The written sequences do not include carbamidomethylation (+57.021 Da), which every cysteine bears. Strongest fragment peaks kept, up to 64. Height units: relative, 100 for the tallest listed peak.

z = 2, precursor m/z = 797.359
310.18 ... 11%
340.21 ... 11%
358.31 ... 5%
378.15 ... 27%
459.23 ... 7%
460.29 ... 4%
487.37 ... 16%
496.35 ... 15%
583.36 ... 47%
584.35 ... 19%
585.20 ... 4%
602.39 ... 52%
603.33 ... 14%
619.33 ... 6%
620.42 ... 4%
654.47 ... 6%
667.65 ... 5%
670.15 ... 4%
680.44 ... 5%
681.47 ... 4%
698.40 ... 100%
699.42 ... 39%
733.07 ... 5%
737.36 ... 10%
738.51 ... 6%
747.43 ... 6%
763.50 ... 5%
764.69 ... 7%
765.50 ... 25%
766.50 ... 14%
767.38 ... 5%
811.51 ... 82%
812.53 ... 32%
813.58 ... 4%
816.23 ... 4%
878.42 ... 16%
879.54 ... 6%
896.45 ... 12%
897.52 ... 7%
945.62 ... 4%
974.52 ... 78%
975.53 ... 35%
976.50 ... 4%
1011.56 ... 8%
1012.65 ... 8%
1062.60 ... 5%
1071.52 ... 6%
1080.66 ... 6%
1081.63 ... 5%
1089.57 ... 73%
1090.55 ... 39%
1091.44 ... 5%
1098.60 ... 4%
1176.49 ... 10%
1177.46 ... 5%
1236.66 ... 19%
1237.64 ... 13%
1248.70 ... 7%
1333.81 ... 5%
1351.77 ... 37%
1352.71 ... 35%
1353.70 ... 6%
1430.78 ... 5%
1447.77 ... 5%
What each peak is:
310.18,y2+
340.21,b3-H2O+
358.31,b3+
487.37,b4-H2O+
496.35,y3+
583.36,y4+
584.35,y4+ isotope
602.39,b5-H2O+
603.33,b5-H2O+ isotope
680.44,y5-H2O+
698.40,y5+
699.42,y5+ isotope
733.07,y11++
765.50,b6-H2O+
766.50,b6-H2O+ isotope
811.51,y6+
812.53,y6+ isotope
878.42,b7-H2O+
879.54,b7-H2O+ isotope
896.45,b7+
897.52,b7+ isotope
974.52,y7+
975.53,y7+ isotope
1011.56,b8+
1071.52,y8-H2O+
1080.66,b9-H2O+
1081.63,b9-H2O+ isotope
1089.57,y8+
1090.55,y8+ isotope
1098.60,b9+
1236.66,y9+
1237.64,y9+ isotope
1351.77,y10+
1352.71,y10+ isotope
Possible peptides:
1) EIDFDYLDSWYK [high]
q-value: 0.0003 | Taxon: Mesomycoplasma hyopneumoniae | Residues the ladder does not order: Y11-K12

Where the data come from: The study's record names Mesomycoplasma hyopneumoniae 232 and Mycoplasma feriruminatoris. Sample details: strain: 232; material: cells; medium: Hayflick medium without glucose with 0.5% sodium pyruvate; time: 48 h growth. Digestion of the proteins employed trypsin. Instrument: LTQ Orbitrap Velos, CID. Fragment m/z values are accurate only to about 0.5.